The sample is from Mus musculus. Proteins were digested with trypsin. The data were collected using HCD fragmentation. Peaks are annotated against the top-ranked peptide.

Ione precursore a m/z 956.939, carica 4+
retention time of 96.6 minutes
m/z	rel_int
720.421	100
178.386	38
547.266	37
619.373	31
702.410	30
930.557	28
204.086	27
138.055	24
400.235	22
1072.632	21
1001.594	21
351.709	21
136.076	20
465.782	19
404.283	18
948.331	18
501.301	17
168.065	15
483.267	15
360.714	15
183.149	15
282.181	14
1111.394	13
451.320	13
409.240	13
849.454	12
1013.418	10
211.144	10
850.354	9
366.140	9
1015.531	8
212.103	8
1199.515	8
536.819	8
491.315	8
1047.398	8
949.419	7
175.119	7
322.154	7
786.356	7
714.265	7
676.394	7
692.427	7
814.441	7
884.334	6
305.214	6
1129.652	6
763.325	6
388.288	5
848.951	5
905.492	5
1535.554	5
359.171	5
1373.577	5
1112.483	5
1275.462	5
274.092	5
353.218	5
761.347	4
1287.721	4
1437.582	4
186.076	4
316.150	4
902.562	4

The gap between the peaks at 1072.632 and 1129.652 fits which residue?
That is a gap of 57.020, so it matches glycine (G) (residue mass 57.021).

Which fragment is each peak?
ion	m/z
y1 +R	175.119
y2 +M[Oxidation]	322.154
y5 +PGA	547.266
y6 +S[Phospho]	714.265
y8 +SM[Oxidation]	948.331
y9 +Y	1111.394
y13	1535.554
b1 +[TMTpro]-V	404.283
b2 +S	491.315
b3 +Q	619.373
b4 +T	720.421
b6 +PI	930.557
b7 +A	1001.594
b8 +A	1072.632
b9 +G	1129.652
b11 +TG	1287.721
y5-CH4SO	483.267
y7-H3PO4	763.325
y8-H3PO4	850.354
y8-CH4SO	884.334
y9-H3PO4	1013.418
y9-CH4SO	1047.398
y13-H3PO4	1437.582
b4-H2O	702.410
a4	692.427
a6	902.562
internal PI-CO	183.149
internal PI	211.144
internal PN	212.103
internal PIA	282.181
internal LSD	316.150
internal PIAA	353.218
internal PNF	359.171
Imm-Y	136.076
whole tag	305.214

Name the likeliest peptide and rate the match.
[TMTpro]-VSQTPIAAGTGPNFSLSDLESSSYYSM[Oxidation]S[Phospho]PGAM[Oxidation]R (prob. 98%)